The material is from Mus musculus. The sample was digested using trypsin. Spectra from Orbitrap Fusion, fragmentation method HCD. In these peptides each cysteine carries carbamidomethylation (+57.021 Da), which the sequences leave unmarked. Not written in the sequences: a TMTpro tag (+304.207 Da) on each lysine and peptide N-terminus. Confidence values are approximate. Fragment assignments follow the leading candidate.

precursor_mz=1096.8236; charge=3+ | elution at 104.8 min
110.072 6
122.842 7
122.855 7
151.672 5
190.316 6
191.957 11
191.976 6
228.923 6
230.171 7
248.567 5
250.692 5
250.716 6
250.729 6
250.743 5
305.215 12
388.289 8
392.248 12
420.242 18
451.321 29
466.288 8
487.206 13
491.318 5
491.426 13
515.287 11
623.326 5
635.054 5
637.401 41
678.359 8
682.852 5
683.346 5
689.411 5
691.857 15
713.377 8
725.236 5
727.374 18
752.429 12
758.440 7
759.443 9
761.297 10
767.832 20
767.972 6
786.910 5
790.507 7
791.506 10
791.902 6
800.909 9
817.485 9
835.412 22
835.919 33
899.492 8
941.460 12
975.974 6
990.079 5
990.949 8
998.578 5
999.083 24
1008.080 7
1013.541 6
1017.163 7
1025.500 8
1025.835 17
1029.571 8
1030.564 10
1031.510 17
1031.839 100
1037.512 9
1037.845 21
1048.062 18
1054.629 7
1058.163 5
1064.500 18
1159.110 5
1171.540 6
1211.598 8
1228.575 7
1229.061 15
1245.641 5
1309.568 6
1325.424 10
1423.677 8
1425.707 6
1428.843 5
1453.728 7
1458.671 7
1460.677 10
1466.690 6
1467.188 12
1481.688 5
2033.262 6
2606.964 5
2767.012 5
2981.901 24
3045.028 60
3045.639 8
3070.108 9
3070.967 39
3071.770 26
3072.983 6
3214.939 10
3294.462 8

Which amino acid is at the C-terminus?
Lysine, written K.

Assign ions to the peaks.
451.321 is y1 +K | 637.401 is y2 +W | 752.429 is y3 +D | 899.492 is y4 +F | 1013.541 is y5 +N | 420.242 is b1 +D | 817.485 is b4 +LQR | 1029.571 is b6 +PD | 515.287 is b6++ | 1245.641 is b8 +SE | 623.326 is b8++ | 691.857 is b9++ +H | 1453.728 is b10 +A | 727.374 is b10++ | 800.909 is b11++ +F | 1211.598 is y7-H3PO4 | 1423.677 is y9-H3PO4 | 682.852 is b9-H2O++ | 683.346 is b9-NH3++ | 791.902 is b11-H2O++ | 835.412 is b12-H3PO4++ | 941.460 is b14-H3PO4++ | 392.248 is a1 | 110.072 is Imm-H | 305.215 is whole tag | 835.919 is b12-H3PO4++ iso1

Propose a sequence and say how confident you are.
DLQRPDSEHAFS(+79.97)PDS(+79.97)ENFDWK (99%)